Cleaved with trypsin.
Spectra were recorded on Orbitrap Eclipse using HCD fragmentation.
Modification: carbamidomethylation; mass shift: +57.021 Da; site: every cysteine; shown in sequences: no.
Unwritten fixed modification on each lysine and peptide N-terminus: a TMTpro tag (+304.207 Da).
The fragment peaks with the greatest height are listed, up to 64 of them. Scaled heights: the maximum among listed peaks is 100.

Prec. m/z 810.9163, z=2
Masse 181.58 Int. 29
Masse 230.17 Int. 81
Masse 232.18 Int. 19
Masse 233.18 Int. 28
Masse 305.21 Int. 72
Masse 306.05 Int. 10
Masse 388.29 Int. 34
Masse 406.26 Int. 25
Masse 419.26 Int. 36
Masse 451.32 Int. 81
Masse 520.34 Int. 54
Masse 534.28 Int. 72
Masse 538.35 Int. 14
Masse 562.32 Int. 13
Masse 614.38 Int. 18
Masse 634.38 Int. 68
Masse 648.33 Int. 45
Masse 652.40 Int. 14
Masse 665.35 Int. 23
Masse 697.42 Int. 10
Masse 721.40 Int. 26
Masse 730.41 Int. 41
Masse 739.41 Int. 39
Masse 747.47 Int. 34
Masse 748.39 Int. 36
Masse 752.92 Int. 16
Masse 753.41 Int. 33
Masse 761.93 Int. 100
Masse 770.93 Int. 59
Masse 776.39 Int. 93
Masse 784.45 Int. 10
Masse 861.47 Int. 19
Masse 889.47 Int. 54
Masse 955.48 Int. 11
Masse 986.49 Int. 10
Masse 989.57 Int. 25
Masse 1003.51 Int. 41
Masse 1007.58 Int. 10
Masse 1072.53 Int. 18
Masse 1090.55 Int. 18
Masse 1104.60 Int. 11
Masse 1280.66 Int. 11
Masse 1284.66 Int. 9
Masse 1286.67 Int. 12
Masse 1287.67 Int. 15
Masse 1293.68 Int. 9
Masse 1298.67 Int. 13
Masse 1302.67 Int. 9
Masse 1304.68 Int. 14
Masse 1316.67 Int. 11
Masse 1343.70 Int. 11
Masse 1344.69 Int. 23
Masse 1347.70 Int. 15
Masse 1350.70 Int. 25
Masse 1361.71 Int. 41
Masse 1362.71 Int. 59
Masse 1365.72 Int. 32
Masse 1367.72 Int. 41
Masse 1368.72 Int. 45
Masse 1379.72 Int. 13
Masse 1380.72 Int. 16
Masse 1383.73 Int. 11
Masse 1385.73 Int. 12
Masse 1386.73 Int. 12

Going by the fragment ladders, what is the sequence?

From precursor m/z 810.9163 and charge 2+, the neutral mass comes to 1619.818 Da.

With a proton (1.007) as the starting point, the b ladder from the N-terminus reads:
b1 419.26: +418.25 = N with the terminal +304.21
b2 534.28: +115.02 = D
b3 648.33: +114.05 = N
b4 776.39: +128.06 = Q
b5 889.47: +113.08 = L/I
b6 1003.51: +114.04 = N
Mass difference, last b ion to MH+ minus H2O: 599.30 = an open gap

Result: NDNQLN(599.30 Da), incomplete where a mass is shown. Read L as L or I.

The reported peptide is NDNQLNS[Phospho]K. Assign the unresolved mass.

599.30 Da is S[Phospho]K[TMTpro], whose residues add up to 599.300.
The whole peptide comes to 1619.817 Da, against 1619.818 measured.

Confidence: confident
Matched peaks: 761.93 p-H3PO4²⁺; 776.39 b4; 451.32 y1; 534.28 b2; 305.21 tag ion; 634.38 y3-H3PO4; 889.47 b5; 520.34 y2-H3PO4; 648.33 b3; 1003.51 b6; 419.26 b1; 748.39 a4; 747.47 y4-H3PO4; 989.57 y6-H3PO4; 861.47 a5; 1072.53 b7-H3PO4; 1104.60 y7-H3PO4; 986.49 b6-NH3